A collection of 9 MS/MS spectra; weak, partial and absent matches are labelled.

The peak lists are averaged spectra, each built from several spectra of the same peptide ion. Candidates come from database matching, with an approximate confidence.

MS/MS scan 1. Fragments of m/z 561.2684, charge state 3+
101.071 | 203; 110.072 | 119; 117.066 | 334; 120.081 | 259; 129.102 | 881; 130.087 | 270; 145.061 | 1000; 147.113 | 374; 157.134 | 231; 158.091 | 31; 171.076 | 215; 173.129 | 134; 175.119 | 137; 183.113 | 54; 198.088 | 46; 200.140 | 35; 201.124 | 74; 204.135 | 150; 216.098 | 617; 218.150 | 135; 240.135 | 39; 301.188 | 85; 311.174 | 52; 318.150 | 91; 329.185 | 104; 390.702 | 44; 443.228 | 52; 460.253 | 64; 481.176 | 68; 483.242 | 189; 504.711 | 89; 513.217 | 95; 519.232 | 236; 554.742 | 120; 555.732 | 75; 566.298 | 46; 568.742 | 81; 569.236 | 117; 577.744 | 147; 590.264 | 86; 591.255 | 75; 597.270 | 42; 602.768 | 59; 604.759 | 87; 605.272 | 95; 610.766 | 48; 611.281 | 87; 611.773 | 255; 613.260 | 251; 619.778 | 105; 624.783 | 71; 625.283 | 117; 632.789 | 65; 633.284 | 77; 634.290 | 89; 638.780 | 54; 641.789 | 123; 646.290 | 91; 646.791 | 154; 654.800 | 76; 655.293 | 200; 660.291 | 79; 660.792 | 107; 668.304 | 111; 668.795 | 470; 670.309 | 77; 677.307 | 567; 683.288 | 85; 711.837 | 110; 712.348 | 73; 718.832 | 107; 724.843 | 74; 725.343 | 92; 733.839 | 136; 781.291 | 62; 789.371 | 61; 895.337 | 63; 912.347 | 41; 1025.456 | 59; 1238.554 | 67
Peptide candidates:
1) SGALAGTVLNDANNQAK, carrying a potassium ion in place of a proton (+37.956 Da) at an undetermined site	99%
From protein: D-galactose/methyl-galactoside binding periplasmic protein MglB (mglB, P0AEE5)
Fragment annotation: 145.061 b2, 129.102 y1-18, 216.098 b3, 677.307 y13(2+), 668.795 y13-17(2+), 147.113 y1, 117.066 a2, 130.087 y1-17, 613.260 y11(2+), 101.071 immonium Q, 733.839 y14(2+), 218.150 y2, 641.789 y12(2+), 668.304 y13-18(2+), 329.185 b4, 513.217 y9(2+), 725.343 y14-17(2+), 504.711 y9-17(2+), 604.759 y11-17(2+), 301.188 a4, 633.284 y12-17(2+), 201.124 y2-17, 724.843 y14-18(2+), 632.789 y12-18(2+), 460.253 y4, 895.337 y8-17, 781.291 y7-17, 789.371 y16-17(2+), 1025.456 y9, 311.174 b4-18, 443.228 y4-17, 198.088 b3-18, 912.347 y8, 200.140 y2-18

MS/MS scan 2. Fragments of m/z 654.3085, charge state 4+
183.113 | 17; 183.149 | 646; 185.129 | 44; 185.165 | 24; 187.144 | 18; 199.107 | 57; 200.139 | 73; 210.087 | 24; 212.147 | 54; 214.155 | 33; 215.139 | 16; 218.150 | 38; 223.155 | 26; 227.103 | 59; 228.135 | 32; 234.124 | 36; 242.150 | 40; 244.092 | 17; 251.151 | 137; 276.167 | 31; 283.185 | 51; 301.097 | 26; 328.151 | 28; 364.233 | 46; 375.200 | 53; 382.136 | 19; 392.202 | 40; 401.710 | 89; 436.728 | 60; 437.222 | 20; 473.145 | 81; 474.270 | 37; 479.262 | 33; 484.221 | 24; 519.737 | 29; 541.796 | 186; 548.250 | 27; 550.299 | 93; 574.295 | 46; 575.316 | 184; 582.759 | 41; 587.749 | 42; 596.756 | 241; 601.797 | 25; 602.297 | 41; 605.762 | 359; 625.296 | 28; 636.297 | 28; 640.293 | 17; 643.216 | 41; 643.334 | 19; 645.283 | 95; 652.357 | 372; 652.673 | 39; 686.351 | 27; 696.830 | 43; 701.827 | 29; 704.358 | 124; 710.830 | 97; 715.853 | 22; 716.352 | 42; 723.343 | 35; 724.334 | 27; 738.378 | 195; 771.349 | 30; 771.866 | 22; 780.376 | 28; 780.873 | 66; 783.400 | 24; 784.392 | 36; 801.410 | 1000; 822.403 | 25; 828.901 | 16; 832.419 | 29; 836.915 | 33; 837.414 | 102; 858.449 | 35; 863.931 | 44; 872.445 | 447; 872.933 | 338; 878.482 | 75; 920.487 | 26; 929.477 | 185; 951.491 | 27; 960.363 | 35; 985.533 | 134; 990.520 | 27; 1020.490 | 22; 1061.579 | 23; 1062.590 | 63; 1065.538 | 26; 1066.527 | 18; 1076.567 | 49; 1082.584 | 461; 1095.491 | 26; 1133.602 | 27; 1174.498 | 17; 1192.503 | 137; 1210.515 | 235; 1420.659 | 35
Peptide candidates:
1) IHLDASM[+15.9949]SC[+57.0215]ADDSIPLAPETVAER	99%
Bonds covered: 12 of 23
Fragment annotation: 801.410 y7, 1082.584 y10, 872.445 y8, 541.796 y10(2+), 575.316 y5, 251.151 b2, 985.533 y9, 704.358 y6, 550.299 b5, 436.728 y8(2+), 375.200 y3, 364.233 b3, 392.202 y7-18(2+), 474.270 y4, 479.262 b4, 328.151 int PET, 686.351 y6-18, 223.155 a2, 783.400 y7-18, 437.222 int HLDA

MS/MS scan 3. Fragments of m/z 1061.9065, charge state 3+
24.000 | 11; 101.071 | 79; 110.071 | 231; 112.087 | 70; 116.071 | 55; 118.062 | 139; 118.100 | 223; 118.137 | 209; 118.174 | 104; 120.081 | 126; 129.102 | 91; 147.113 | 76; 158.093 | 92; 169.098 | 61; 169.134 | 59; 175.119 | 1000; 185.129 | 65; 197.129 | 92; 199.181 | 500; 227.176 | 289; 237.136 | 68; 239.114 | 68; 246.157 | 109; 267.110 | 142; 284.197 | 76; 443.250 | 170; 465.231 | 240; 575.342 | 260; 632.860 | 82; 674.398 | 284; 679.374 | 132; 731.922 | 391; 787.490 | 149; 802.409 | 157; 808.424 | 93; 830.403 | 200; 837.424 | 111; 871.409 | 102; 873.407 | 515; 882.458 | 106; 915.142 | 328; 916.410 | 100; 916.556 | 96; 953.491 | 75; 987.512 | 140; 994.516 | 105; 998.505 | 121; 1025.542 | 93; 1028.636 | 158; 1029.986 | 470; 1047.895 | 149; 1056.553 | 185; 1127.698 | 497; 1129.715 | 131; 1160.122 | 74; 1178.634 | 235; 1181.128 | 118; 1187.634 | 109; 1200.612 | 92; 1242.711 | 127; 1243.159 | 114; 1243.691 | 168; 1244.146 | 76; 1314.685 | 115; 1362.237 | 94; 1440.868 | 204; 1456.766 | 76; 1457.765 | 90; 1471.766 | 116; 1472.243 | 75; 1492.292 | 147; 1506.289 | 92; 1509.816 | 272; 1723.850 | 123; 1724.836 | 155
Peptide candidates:
1) IITDVHEPS[+42.0106]QAQPVADVVDVIQLPAFLAR	90%
Bonds covered: 12 of 28 | From protein: 2-dehydro-3-deoxyphosphooctonate aldolase (kdsA, P0A715)
Fragment annotation: 175.119 y1, 199.181 a2, 1127.698 y10, 227.176 b2, 674.398 y6, 110.071 immonium H, 1440.868 y13, 443.250 b4, 1028.636 y9, 787.490 y7, 679.374 b6, 1242.711 y11, 120.081 immonium F, 246.157 y2, 1362.237 y25-18(2+), 808.424 b7, 158.093 y1-17, 101.071 immonium Q, 1244.146 y23-18(2+), 112.087 immonium R-17

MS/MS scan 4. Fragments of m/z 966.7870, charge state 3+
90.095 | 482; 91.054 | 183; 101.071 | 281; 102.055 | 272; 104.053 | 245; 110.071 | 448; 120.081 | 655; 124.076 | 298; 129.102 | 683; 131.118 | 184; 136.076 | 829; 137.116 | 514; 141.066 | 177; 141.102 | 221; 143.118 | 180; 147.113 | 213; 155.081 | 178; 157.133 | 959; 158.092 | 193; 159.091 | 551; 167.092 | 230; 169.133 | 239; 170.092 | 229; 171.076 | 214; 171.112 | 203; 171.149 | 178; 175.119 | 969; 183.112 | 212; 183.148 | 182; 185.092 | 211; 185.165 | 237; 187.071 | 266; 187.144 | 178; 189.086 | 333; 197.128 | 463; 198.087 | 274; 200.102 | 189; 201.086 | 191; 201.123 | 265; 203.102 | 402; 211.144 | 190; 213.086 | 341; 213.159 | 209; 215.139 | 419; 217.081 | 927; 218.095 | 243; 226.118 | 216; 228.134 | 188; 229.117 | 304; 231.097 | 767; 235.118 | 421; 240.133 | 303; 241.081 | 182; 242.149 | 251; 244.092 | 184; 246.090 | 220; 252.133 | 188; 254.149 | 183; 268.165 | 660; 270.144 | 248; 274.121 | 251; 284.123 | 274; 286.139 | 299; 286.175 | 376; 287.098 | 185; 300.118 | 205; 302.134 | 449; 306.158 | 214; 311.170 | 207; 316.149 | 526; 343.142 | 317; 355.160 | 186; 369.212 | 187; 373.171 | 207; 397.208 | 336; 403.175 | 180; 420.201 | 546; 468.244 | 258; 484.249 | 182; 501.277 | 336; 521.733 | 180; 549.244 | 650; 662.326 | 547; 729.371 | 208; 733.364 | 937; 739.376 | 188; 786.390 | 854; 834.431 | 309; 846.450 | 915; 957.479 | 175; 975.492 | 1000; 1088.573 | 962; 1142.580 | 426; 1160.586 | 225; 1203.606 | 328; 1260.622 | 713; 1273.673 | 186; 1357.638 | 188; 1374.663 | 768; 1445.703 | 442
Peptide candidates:
1) TGAGMM[+15.9949]DCKKALTEANGDIELAIENMR	55%
2) TGAGM[+15.9949]MDCKKALTEANGDIELAIENMR	40%
These differ only in where the modification sits.
From protein: Elongation factor Ts (tsf, P0A6P1)
Fragment annotation under the best match: 975.492 y8, 175.119 y1, 1088.573 y9, 733.364 y6, 846.450 y7, 1374.663 y12, 1260.622 y11, 268.165 int ALT-18, 549.244 y4, 662.326 y5, 420.201 y3, 302.134 int TEA, 1445.703 y13, 286.175 int ALT, 1203.606 y10, 286.139 int GDI, 284.123 int TEA-18, 102.055 immonium E, 104.053 immonium M, 306.158 y2, 158.092 y1-17, 1357.638 y12-17, 287.098 int NGD, 403.175 y3-17, 141.066 b2-18, 957.479 y8-18

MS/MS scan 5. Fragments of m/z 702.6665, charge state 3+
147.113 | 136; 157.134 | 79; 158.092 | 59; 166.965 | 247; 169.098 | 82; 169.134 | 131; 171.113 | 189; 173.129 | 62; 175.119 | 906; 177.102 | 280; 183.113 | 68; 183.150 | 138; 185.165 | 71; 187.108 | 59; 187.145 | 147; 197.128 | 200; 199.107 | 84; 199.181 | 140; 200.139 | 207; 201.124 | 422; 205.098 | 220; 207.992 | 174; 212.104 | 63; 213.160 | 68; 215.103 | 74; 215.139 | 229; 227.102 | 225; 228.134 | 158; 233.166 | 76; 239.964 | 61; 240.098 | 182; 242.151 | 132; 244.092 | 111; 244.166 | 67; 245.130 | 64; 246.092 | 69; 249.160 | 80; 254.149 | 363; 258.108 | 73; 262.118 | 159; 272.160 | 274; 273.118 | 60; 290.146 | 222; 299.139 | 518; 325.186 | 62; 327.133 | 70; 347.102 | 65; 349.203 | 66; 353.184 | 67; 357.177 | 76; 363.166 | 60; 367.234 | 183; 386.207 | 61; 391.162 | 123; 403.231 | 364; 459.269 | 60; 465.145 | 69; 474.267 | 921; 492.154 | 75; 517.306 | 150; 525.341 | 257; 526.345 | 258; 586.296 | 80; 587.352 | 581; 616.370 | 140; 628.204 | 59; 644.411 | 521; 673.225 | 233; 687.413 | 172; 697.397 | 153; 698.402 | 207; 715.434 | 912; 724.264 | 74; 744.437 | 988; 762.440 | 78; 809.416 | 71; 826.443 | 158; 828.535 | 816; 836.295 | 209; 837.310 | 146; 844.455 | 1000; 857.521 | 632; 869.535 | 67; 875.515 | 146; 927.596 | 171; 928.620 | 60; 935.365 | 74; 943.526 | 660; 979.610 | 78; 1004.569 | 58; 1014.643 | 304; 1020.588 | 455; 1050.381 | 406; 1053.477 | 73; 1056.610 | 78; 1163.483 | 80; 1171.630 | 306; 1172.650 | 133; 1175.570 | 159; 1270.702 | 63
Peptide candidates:
1) YYGGCEYVDIVEQLAIDR	99%
Bonds covered: 12 of 17 | From protein: Serine hydroxymethyltransferase (glyA, P0A825)
Fragment annotation: 844.455 y7, 474.267 y4, 175.119 y1, 943.526 y8, 587.352 y5, 299.139 a2, 1050.381 b9, 403.231 y3, 1171.630 y10, 673.225 b6, 290.146 y2, 836.295 b7, 240.098 int EQ-18, 826.443 y7-18, 697.397 y6-18, 837.310 b7 M+1, 1172.650 y10 M+1, 242.151 int QL, 1163.483 b10, 1056.610 y9, 357.177 int VEQ, 215.103 int VD, 935.365 b8, 258.108 int EQ, 185.165 int IV-28, 327.133 b2, 213.160 int IV, 349.203 y6-18(2+), 347.102 int GGCE, 1270.702 y11, 386.207 y3-17, 273.118 y2-17, 158.092 y1-17, 187.108 int VD-28

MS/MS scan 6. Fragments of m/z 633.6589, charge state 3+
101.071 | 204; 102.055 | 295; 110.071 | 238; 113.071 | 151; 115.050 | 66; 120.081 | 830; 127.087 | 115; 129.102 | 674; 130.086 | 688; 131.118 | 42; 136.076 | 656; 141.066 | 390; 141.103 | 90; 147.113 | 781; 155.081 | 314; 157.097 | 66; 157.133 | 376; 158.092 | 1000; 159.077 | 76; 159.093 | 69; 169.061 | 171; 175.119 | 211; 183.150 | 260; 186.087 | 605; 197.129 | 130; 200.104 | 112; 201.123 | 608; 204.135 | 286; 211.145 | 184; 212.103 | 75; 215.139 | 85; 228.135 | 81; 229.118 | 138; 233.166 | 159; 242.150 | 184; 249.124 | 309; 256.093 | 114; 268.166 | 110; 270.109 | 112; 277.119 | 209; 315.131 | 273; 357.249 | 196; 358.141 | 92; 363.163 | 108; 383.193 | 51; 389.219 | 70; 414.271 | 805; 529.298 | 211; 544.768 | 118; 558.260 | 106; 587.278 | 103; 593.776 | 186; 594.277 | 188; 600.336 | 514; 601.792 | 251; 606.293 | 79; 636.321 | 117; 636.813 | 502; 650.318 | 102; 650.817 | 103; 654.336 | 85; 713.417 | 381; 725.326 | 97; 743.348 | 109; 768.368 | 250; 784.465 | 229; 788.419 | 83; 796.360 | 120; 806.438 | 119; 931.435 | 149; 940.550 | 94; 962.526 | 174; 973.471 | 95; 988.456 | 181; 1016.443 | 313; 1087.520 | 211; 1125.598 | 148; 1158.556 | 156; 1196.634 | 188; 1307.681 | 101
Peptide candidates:
1) NAEFLQAYGVAIADGPLK plus a sodium ion in place of a proton (+21.982 Da), site not determined	99%
From protein: Thiol peroxidase (tpx, P0A862)
Fragment annotation: 158.092 a2, 120.081 immonium F, 414.271 y4, 147.113 y1, 130.086 y1-17, 129.102 y1-18, 136.076 immonium Y, 186.087 b2, 102.055 immonium E, 315.131 b3, 101.071 immonium Q, 357.249 y3, 1196.634 y12, 962.526 y10, 169.061 b2-17, 1125.598 y11, 806.438 y8, 268.166 int GPL, 363.163 int QAY, 558.260 b5-17, 654.336 y13-17(2+), 788.419 y8-18, 228.135 int GVA, 389.219 int FLQ, 159.093 a2 M+1

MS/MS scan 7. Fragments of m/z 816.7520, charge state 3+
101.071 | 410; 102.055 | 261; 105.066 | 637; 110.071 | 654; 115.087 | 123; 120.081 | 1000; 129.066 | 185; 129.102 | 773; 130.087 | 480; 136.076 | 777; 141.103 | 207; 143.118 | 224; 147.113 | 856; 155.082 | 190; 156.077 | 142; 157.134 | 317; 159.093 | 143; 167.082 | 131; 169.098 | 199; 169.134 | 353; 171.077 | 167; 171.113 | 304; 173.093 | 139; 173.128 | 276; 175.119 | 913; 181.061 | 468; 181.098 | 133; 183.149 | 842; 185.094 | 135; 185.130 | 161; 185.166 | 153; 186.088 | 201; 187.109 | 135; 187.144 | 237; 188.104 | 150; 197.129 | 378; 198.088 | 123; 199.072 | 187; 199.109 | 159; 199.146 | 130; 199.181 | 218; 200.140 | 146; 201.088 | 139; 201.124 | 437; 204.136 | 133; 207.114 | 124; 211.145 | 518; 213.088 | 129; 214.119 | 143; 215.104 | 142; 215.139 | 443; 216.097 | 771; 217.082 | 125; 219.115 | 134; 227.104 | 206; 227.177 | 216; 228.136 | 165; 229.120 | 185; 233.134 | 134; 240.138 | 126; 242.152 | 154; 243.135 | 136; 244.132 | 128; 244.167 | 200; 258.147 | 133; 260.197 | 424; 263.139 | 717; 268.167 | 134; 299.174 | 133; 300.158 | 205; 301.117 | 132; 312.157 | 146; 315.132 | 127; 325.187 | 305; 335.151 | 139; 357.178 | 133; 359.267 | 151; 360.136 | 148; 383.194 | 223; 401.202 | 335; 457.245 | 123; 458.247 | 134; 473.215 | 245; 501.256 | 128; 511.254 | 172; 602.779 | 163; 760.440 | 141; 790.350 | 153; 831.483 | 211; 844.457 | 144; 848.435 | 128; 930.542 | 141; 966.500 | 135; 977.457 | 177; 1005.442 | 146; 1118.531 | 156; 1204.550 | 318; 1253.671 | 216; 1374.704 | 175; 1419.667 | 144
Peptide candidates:
1) SQPLNADQELVSDVVAC[+57.0215]QLVIK with a sodium ion in place of a proton (+21.982 Da) (unlocalised)	90%
From protein: Uncharacterized protein YecJ (yecJ, P0AD10)
Fragment annotation: 147.113 y1, 129.102 y1-18, 216.097 b2, 130.087 y1-17, 260.197 y2, 101.071 immonium Q, 102.055 immonium E, 1253.671 y11, 831.483 y7, 199.072 b2-17, 359.267 y3, 188.104 a2, 1419.667 b13, 930.542 y8, 760.440 y6, 198.088 b2-18

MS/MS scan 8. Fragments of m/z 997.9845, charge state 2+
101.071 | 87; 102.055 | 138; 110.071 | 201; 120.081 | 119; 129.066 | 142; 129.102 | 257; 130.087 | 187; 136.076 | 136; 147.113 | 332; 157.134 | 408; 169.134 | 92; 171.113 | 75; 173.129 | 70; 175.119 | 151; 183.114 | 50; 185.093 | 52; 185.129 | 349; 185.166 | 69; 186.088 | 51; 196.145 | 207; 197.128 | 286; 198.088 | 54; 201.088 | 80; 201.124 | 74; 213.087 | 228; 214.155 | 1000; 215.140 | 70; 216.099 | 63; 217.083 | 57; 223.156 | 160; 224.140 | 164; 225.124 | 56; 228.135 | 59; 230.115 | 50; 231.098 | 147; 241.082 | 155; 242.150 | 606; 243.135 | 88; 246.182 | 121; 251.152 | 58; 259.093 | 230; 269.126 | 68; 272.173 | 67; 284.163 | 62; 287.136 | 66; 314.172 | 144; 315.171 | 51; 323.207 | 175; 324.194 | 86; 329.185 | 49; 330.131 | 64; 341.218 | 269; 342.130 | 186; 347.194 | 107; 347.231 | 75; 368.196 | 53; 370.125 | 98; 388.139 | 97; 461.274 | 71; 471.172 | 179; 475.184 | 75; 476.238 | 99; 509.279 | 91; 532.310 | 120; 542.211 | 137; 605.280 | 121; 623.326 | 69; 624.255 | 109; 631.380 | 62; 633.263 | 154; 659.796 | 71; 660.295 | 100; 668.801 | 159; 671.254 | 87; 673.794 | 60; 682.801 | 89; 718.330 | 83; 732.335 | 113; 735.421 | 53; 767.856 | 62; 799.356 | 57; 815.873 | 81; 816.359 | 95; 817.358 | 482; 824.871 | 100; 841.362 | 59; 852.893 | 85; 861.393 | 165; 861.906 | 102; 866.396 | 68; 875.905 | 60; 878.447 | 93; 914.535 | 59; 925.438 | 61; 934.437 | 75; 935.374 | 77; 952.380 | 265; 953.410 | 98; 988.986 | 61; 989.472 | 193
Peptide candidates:
1) QIVLNC[+57.0215]GEEPSVVANTVK plus a potassium ion in place of a proton (+37.956 Da), site not determined	99%
From protein: Chaperonin GroEL (groEL, P0A6F5)
Fragment annotation: 214.155 a2, 242.150 b2, 147.113 y1, 341.218 b3, 129.102 y1-18, 989.472 precursor-17(2+), 130.087 y1-17, 323.207 b3-18, 224.140 b2-18, 102.055 immonium E, 246.182 y2, 532.310 y5, 101.071 a1, 324.194 b3-17, 935.374 b8-17, 347.231 y3, 461.274 y4, 269.126 int ANT-18, 287.136 int ANT, 284.163 int PSV, 631.380 y6, 988.986 precursor-18(2+), 925.438 y17-17(2+), 914.535 y9, 225.124 b2-17, 315.171 int NTV

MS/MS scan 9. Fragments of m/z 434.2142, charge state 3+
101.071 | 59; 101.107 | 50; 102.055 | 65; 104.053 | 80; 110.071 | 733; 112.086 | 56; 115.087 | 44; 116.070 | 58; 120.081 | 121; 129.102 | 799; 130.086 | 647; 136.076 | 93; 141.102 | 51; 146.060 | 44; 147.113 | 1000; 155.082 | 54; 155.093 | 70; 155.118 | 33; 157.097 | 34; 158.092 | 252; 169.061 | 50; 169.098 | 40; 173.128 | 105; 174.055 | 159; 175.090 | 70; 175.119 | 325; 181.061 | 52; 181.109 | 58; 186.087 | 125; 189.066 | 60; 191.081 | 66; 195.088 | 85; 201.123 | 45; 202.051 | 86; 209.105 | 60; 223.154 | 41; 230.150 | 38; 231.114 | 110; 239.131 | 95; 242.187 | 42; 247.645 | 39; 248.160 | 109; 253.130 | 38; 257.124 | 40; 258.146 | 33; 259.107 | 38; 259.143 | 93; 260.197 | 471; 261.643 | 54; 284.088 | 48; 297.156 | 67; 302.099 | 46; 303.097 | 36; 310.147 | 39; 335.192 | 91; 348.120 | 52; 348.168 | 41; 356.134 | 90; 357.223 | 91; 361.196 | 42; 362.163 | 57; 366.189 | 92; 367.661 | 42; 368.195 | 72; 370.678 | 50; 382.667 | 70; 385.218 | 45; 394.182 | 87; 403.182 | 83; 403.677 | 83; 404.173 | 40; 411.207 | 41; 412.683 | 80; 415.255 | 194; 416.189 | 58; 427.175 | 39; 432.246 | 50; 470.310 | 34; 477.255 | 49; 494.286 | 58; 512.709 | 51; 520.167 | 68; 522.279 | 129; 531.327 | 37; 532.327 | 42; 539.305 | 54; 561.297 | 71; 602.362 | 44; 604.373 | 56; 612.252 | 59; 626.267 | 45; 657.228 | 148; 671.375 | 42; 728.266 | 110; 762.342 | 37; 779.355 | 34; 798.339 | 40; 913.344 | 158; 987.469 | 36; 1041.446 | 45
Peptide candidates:
1) KGQAHW[+31.9898]EGDIK	99%
Bonds covered: 6 of 10 | From protein: Peroxiredoxin OsmC (osmC, P0C0L2)
Fragment annotation: 147.113 y1, 129.102 y1-18, 110.071 immonium H, 130.086 y1-17, 260.197 y2, 522.279 b5, 357.223 a4, 394.182 int GQAH, 368.195 b4-17, 520.167 int W[+31.9898]EGD, 297.156 b3-17, 102.055 immonium E, 101.071 immonium Q, 494.286 a5, 362.163 b6-17(2+), 261.643 b5(2+), 512.709 b9-17(2+), 101.107 a1, 432.246 y4, 370.678 b6(2+), 284.088 int EGD-18, 302.099 int EGD, 1041.446 b9, 385.218 b4, 242.187 y2-18, 257.124 int GQA, 169.098 b2-17, 427.175 int AHW[+31.9898], 253.130 b5-17(2+), 779.355 y6

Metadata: The sample under study is from Escherichia coli. Spectra were acquired by HCD fragmentation.